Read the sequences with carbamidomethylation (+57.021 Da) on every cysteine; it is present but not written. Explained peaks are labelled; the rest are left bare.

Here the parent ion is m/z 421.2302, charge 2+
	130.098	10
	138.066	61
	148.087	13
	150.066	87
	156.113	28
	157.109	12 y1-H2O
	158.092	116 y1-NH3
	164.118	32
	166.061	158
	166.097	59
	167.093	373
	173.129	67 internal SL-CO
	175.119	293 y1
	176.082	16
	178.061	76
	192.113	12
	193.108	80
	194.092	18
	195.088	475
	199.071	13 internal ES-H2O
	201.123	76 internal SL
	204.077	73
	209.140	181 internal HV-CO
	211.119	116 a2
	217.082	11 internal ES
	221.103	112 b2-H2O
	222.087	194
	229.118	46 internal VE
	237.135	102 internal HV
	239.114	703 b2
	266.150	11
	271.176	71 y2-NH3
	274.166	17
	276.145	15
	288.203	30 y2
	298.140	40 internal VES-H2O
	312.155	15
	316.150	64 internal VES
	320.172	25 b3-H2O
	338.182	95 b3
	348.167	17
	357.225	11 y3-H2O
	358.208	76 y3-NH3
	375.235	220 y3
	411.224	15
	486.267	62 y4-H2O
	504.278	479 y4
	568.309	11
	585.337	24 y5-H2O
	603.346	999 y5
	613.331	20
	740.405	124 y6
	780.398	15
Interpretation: THVESLR (confidence 99%)
Modifications: none
Molecular formula: C35H60N12O12
Monoisotopic mass: 840.4454 Da
Precursor error: +0.6 ppm
Intensity explained: 69%
Source protein: Apolipoprotein A-I (APOA1, A0A9L0RR06)
Precursor neutral mass: 840.446 Da
Order not fixed by the main ion series: none

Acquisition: Organism(s): Equus caballus. Conditions of this sample: material: synovial fluid; health: osteoarthritis; extract: ProteoMiner low-abundance protein enrichment, on-bead tryptic digest. Digestion was done with trypsin. The instrument used was Q Exactive.